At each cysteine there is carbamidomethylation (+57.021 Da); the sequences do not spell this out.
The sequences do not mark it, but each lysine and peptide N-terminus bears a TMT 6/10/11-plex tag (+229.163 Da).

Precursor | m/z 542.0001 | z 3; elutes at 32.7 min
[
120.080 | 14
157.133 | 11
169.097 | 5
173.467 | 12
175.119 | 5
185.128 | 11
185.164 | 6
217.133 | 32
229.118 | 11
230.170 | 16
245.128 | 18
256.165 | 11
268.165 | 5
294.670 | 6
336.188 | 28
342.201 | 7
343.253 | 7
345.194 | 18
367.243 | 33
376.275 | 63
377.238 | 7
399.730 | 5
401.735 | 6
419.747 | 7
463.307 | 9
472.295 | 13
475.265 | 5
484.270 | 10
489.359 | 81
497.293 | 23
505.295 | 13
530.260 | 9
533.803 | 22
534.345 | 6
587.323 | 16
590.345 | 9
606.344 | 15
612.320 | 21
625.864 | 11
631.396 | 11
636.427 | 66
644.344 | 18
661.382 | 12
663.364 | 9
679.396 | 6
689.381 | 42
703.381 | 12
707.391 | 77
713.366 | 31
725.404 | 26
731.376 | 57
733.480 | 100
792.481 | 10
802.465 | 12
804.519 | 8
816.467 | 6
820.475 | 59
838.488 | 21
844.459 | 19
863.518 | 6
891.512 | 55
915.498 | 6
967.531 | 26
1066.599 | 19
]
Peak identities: y1 +K = 376.275, y2 +L = 489.359, y3 +F = 636.427, y4 +P = 733.480, y4++ = 367.243, y5 +A = 804.519, b1 +F = 377.238, b2 +Q = 505.295, b3 +T = 606.344, b4 +T = 707.391, b5 +L = 820.475, b6 +A = 891.512, b4-H2O = 689.381, b5-H2O = 802.465, a4 = 679.396, a5 = 792.481, a6 = 863.518, int(LA-CO) = 157.133, int(AP) = 169.097, int(LA) = 185.128, int(PF-CO) = 217.133, int(PF) = 245.128, immonium F = 120.080, whole tag = 230.170
First choice: FQTTLAPFLK [0.99]
Molecular formula: C73[13C]8H128N14[15N]2O18
Monoisotopic mass: 1622.9802 Da
Backbone bonds with an ion: 9 of 9
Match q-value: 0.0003
From protein: 20S-pre-rRNA D-site endonuclease NOB1 (CTHT_0027560, G0S762)
Residues: 98-107
Protein's organism: Chaetomium thermophilum

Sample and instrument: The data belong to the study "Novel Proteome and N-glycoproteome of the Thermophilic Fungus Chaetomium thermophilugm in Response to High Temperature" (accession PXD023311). Species sampled: Thermochaetoides thermophila. Protease for the digest: trypsin. Spectra were recorded on Q Exactive Plus using HCD fragmentation.